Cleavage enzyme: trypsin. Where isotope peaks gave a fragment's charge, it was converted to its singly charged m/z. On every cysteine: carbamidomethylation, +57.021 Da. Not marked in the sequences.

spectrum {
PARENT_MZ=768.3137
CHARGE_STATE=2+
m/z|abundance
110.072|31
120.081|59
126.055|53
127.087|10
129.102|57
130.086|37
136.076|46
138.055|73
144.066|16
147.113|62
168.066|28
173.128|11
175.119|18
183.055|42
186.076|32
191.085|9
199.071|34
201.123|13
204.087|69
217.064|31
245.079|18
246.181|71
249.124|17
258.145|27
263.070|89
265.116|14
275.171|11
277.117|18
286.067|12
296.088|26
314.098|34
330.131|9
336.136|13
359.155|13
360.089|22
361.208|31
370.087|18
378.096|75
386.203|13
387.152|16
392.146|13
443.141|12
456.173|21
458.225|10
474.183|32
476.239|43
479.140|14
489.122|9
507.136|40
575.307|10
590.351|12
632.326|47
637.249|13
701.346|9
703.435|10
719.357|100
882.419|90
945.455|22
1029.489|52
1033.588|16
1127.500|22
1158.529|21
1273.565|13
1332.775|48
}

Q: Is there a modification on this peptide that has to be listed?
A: Yes (oxidation on M1).

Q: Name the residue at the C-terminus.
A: Lysine (K).

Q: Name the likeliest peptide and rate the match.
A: M[+15.9949]DDEFYSGVDDVK
How sure: high, 99%

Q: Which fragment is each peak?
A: {"120.081": "immonium F", "129.102": "y1-H2O+", "130.086": "y1-NH3+", "136.076": "immonium Y", "147.113": "y1+", "199.071": "b2-CH4SO+", "246.181": "y2+", "249.124": "internal EF-CO", "263.070": "b2+", "277.117": "internal EF", "314.098": "b3-CH4SO+", "330.131": "internal VDD", "359.155": "internal SGVD", "360.089": "b3-H2O+", "361.208": "y3+", "378.096": "b3+", "387.152": "internal GVDD", "392.146": "internal DEF", "443.141": "b4-CH4SO+", "458.225": "y4-H2O+", "476.239": "y4+", "507.136": "b4+", "575.307": "y5+", "632.326": "y6+", "701.346": "y7-H2O+", "719.357": "y7+", "882.419": "y8+", "1029.489": "y9+", "1158.529": "y10+", "1273.565": "y11+"}

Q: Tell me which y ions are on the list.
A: y1, y2, y3, y4, y5, y6, y7, y8, y9, y10 and y11.

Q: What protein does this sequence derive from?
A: RNA-binding protein 28 isoform X1 (LOC118271412, A0A9R0DQS5, Spodoptera frugiperda), residues 4 to 16 (shared; other genes: 1).

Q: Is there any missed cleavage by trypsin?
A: The peptide contains none.

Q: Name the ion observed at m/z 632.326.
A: Peak m/z 632.326 -> y6+: the last 6 residues (GVDDVK), charge 1+.